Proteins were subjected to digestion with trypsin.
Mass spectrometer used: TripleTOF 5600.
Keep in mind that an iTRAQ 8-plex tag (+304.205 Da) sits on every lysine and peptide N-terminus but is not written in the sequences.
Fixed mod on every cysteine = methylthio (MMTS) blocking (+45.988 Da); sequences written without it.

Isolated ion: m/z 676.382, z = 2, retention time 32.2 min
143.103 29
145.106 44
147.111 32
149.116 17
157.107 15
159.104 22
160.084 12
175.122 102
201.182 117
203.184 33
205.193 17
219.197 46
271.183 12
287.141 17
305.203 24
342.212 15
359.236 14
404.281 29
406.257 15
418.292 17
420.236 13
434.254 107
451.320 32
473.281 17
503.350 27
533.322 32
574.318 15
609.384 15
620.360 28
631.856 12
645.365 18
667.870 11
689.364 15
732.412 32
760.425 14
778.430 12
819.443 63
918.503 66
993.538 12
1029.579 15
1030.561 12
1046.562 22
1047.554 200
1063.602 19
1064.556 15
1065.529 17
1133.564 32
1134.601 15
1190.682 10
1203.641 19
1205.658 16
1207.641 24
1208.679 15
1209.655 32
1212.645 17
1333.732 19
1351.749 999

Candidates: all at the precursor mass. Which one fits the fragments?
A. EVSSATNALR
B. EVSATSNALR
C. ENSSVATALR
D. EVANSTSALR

Best fit: A
b and y ion matches: 12 for A, 10 for B, 5 for C and 7 for D.

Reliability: 0.90
Peak identities:
- precursor, 1351.749
- b1, 434.254
- y1, 175.122
- y9, 918.503
- y8, 819.443
- b2, 533.322
- y7, 732.412
- b3, 620.360
- b8-H2O, 1046.562
- y6, 645.365
- y4, 473.281
- y1-H2O, 157.107
- b4-H2O, 689.364
- a1, 406.257
- y3-NH3, 342.212
- b8, 1064.556
- y3, 359.236
- b5-H2O, 760.425
- b5, 778.430
- precursor-NH3^2, 667.870